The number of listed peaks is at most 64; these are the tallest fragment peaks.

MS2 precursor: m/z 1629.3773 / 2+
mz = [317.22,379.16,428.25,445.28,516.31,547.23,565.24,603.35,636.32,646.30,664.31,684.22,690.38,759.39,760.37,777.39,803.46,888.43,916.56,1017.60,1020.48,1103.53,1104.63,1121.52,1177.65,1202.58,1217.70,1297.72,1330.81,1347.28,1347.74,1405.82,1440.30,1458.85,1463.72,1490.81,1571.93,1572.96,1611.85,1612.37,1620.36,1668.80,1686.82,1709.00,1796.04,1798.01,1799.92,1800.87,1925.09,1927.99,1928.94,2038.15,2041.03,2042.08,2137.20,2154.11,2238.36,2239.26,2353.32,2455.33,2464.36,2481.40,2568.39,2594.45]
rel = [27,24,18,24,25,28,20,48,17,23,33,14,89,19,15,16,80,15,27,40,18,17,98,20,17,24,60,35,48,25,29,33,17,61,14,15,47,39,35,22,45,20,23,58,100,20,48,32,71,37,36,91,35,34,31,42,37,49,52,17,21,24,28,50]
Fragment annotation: y3 317.22, b3 379.16, y4-NH3 428.25, y4 445.28, y5 516.31, b4-H2O 547.23, b4 565.24, y6 603.35, a5 636.32, b5-H2O 646.30, b5 664.31, y7 690.38, b6-H2O 759.39, b6-NH3 760.37, b6 777.39, y8 803.46, b7-NH3 888.43, y9 916.56, y10 1017.60, b8 1020.48, b9-H2O 1103.53, y11 1104.63, b9 1121.52, b10-H2O 1202.58, y12 1217.70, y24++ 1297.72, y13 1330.81, y25++ 1347.28, y26++ 1440.30, y14 1458.85, y27++ 1490.81, y15 1571.93, parent-H2O++ 1620.36, b14-H2O 1668.80, b14 1686.82, y16 1709.00, y17 1796.04, b15 1799.92, y18 1925.09, b16 1927.99, y19 2038.15, b17 2041.03, y20 2137.20, b18 2154.11, y22 2353.32, b21 2455.33, y23-NH3 2464.36, y23 2481.40, b22 2568.39, y24 2594.45
Ranking:
  YNTWVLQDTVLESHLQLLSTILSSAQGLK, firm, 99%
Molecular formula: C147H237N37O46
Mass error: +1.8 ppm
Share of listed intensity explained: 82%
Bond coverage: 25 of 28
From protein: Nucleolar protein 6 (NOL6, Q9H6R4)
Observed mass: 3256.740 Da

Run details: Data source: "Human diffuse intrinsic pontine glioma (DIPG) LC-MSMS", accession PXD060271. The sample under study is from Homo sapiens. Sample details: material: cells; extract: anti-Flag immunoprecipitation. The proteins underwent trypsin digestion. Fragmentation was carried out by HCD, with Q Exactive HF as the instrument.